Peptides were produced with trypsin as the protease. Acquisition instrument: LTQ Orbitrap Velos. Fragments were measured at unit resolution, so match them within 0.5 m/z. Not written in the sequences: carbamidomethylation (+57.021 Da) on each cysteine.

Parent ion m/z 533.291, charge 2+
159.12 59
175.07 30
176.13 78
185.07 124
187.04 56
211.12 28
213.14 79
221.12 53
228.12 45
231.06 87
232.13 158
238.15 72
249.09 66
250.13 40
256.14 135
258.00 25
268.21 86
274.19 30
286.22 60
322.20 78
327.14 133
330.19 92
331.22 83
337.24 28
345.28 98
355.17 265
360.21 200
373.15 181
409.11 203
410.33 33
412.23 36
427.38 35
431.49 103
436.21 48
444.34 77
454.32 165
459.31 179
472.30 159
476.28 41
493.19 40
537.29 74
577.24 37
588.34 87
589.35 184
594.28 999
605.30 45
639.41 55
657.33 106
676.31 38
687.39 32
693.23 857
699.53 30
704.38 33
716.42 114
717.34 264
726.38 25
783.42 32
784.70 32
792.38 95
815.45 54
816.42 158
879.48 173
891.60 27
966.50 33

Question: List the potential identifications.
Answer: VSSVVGQSFR (firm)

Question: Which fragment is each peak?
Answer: 159.12 = a2; 175.07 = y1; 187.04 = b2; 256.14 = b3-H2O; 274.19 = b3; 322.20 = y2; 355.17 = b4-H2O; 373.15 = b4; 409.11 = y3; 454.32 = b5-H2O; 472.30 = b5; 537.29 = y4; 577.24 = y5-NH3; 594.28 = y5; 639.41 = b7-H2O; 657.33 = b7; 676.31 = y6-NH3; 693.23 = y6; 726.38 = b8-H2O; 792.38 = y7; 879.48 = y8; 966.50 = y9